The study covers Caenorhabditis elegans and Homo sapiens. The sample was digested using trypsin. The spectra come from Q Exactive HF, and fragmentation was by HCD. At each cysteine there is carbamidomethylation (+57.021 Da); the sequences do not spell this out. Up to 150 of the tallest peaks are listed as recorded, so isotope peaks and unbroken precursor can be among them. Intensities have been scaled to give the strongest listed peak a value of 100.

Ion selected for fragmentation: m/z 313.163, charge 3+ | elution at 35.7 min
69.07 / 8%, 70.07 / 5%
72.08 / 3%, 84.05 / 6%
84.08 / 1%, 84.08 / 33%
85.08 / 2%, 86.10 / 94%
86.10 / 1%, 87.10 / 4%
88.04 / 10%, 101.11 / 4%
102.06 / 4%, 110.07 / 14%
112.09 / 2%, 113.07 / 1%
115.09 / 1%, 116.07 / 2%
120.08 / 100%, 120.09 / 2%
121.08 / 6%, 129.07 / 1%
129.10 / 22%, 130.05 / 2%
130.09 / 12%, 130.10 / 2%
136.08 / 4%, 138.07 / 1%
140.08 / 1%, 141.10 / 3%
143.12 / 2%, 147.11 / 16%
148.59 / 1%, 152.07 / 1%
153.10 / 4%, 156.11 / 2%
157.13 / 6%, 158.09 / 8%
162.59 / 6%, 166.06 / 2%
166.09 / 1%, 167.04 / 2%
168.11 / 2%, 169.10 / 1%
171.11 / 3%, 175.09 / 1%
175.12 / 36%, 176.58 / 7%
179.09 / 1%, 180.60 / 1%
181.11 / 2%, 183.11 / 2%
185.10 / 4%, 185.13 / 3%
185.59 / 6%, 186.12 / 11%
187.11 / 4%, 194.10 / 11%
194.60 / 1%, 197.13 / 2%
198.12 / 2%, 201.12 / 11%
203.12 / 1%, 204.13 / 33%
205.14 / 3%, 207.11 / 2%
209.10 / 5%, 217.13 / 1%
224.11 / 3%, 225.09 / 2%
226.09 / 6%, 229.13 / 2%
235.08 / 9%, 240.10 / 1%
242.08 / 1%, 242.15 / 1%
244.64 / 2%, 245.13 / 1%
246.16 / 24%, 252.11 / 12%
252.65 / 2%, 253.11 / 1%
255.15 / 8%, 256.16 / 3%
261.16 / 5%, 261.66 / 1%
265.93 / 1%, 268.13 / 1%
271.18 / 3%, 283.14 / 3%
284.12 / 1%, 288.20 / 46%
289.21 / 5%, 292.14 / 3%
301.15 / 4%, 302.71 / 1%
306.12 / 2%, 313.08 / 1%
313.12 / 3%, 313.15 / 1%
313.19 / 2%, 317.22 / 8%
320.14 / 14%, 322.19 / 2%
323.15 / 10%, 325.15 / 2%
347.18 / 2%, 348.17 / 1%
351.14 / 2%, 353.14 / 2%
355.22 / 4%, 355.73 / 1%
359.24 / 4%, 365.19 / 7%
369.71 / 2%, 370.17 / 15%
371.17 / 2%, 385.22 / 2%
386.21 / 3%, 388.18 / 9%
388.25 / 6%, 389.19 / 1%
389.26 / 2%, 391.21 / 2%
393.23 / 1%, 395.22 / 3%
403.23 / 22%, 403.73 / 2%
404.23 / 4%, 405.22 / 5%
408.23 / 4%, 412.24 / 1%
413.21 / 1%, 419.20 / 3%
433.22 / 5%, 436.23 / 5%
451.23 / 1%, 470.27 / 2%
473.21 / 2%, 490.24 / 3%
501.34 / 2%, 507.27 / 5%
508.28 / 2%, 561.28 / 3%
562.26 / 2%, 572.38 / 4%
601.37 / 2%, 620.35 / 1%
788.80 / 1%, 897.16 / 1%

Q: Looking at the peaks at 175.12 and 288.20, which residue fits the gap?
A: Taking the difference yields 113.08, in agreement with leucine or isoleucine (L/I), residue mass 113.08.

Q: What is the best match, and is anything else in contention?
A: KGDSFDIR (0.99)

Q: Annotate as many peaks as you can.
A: [(120.08, "imm F"), (86.10, "imm L/I"), (288.20, "y(2)"), (175.12, "y(1)"), (84.08, "imm K-NH3"), (403.23, "y(3)"), (370.17, "b(4)-H2O"), (186.12, "b(2)"), (88.04, "imm D"), (388.18, "b(4)"), (158.09, "y(1)-NH3"), (121.08, "imm F+i"), (185.59, "b(4)-H2O^2"), (289.21, "y(2)+i"), (301.15, "b(3)"), (404.23, "y(3)+i"), (87.10, "imm L/I+i"), (101.11, "a(1)"), (271.18, "y(2)-NH3"), (283.14, "b(3)-H2O"), (385.22, "y(3)-H2O"), (112.09, "imm R-NH3"), (85.08, "imm K-NH3+i"), (168.11, "b(2)-H2O"), (284.12, "b(3)-NH3"), (169.10, "b(2)-NH3"), (389.19, "b(4)+i"), (268.13, "b(5)^2")]
Another precursor seems to contribute: INHAIAIGK [z=3] - y(1) 147.11, y(2) 204.13, y(3) 317.22, b(3) 365.19, y(4) 388.25, b(4) 436.23, y(5) 501.34, y(6) 572.38